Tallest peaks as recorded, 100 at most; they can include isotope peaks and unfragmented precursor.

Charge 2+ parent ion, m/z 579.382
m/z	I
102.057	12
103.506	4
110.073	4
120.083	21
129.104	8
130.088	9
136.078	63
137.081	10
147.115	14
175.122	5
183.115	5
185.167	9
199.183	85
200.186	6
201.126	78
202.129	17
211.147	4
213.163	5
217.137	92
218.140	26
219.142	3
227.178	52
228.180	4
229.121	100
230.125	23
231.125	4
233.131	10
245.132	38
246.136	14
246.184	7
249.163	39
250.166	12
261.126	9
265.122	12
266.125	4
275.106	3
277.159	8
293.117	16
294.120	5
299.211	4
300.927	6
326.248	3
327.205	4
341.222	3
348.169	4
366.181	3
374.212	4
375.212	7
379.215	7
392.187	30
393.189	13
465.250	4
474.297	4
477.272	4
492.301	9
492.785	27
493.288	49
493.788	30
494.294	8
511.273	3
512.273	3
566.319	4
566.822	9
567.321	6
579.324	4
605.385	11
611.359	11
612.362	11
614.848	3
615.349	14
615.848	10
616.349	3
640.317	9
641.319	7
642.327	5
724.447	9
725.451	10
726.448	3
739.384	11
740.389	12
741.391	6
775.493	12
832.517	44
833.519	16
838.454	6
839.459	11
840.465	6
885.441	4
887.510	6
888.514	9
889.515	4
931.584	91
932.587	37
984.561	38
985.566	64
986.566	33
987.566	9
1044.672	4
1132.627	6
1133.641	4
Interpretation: IIVGGLILGFR
Confidence in the match: 99%
Modified residues: none; Elemental formula: C56H96N14O12; Intensity explained: 25%; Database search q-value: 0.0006; Termini: one end was not made by the enzyme
Peak annotations: 120.083: imm. F; 175.122: y1; 199.183: a2; 200.186: a2 iso1; 227.178: b2; 228.180: b2 iso1; 326.248: b3; 327.205: int(IVGG); 341.222: int(GGLI); 379.215: y3; 492.301: y4; 605.385: y5; 775.493: y7; 832.517: y8; 833.519: y8 iso1; 931.584: y9; 932.587: y9 iso1; 1044.672: y10

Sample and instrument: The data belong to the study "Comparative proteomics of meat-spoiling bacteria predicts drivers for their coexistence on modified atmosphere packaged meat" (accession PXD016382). Sample conditions: material: bacterial cells; medium: meat simulation medium; time: exponential growth phase. enzyme=trypsin. MS/MS on Q Exactive HF-X, fragmentation by HCD.